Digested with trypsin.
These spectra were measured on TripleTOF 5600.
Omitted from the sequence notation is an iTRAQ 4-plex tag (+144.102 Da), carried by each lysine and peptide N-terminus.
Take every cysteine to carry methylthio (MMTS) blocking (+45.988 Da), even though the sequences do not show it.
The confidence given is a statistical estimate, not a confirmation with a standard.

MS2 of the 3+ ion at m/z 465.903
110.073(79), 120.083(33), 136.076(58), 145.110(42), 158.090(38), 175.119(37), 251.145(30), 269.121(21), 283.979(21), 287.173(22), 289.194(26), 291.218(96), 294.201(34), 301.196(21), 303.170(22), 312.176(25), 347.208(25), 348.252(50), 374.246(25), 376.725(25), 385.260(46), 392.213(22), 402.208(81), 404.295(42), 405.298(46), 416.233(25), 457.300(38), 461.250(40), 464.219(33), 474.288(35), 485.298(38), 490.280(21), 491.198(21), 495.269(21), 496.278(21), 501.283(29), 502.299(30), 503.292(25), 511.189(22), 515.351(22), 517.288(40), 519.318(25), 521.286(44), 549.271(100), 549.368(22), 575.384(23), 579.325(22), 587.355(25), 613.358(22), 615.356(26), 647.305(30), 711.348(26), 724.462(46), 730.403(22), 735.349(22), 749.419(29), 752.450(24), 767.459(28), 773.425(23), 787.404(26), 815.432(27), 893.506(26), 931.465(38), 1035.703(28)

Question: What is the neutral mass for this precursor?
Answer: 1394.687 Da, obtained as 3 × (m/z − 1.00728).

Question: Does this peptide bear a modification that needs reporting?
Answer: No, none.

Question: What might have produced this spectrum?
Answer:
- QEFISADNATR (99%)

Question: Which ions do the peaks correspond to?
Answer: 120.083: immonium F, 145.110: whole tag, 158.090: y1-NH3, 175.119: y1, 347.208: y3, 402.208: b2, 461.250: y4, 521.286: a3, 549.271: b3, 647.305: y6